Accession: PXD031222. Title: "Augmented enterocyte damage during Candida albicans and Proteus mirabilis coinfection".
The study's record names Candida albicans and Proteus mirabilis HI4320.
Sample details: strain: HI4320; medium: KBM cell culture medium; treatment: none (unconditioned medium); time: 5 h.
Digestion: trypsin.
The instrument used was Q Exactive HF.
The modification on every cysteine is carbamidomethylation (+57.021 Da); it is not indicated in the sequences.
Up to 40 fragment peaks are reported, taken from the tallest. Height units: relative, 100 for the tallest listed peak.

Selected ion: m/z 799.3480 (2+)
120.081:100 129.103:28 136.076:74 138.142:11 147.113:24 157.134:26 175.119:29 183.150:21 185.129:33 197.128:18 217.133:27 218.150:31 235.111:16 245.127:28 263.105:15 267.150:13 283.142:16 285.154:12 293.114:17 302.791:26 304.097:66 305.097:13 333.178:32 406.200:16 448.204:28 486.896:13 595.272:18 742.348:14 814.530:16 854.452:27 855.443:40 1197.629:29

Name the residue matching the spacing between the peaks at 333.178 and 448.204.
With a residue mass of 115.027, aspartate (D) matches the gap of 115.026.

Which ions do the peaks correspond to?
147.11 (y1 +K) | 218.15 (y2 +A) | 333.18 (y3 +D) | 448.20 (y4 +D) | 595.27 (y5 +F) | 742.35 (y6 +F) | 304.10 (b3 +MGD) | 129.10 (y1-H2O) | 235.11 (internal DF-CO) | 263.11 (internal DF) | 293.11 (internal YE) | 406.20 (internal YEL) | 120.08 (imm(F)) | 136.08 (imm(Y))

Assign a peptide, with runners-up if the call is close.
MGDFYELFFDDAK, probability 99%

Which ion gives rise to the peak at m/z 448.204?
The peak at m/z 448.204 belongs to y4, i.e. the last 4 residues (DDAK), charge 1+.

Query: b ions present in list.
b3.